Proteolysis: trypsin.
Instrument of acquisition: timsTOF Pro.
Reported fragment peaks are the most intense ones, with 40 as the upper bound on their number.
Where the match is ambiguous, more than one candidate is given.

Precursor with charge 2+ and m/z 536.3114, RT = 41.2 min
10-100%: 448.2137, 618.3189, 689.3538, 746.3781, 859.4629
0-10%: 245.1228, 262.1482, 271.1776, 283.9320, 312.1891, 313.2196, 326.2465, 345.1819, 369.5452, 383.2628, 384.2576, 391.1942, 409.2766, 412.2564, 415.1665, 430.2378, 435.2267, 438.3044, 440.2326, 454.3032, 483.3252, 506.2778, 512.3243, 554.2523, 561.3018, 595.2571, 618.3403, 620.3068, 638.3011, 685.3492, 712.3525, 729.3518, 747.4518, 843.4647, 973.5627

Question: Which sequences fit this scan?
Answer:
* VIIGAGIGESR [high, 99%]

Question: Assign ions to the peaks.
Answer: 245.1228 (y2-17), 262.1482 (y2), 326.2465 (b3), 345.1819 (y7^2+), 383.2628 (b4), 391.1942 (y3), 430.2378 (y9^2+), 448.2137 (y4), 454.3032 (b5), 561.3018 (y5), 618.3189 (y6), 689.3538 (y7), 729.3518 (y8-17), 746.3781 (y8), 859.4629 (y9)

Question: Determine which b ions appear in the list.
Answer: b3, b4 and b5.

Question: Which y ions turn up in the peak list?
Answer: y2, y3, y4, y5, y6, y7, y8 and y9.

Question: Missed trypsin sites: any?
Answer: The peptide contains none.

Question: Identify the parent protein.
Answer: Long-chain fatty acid transport protein (SAMN05444388_101530, A0A1M5GR50), residues 264 to 274.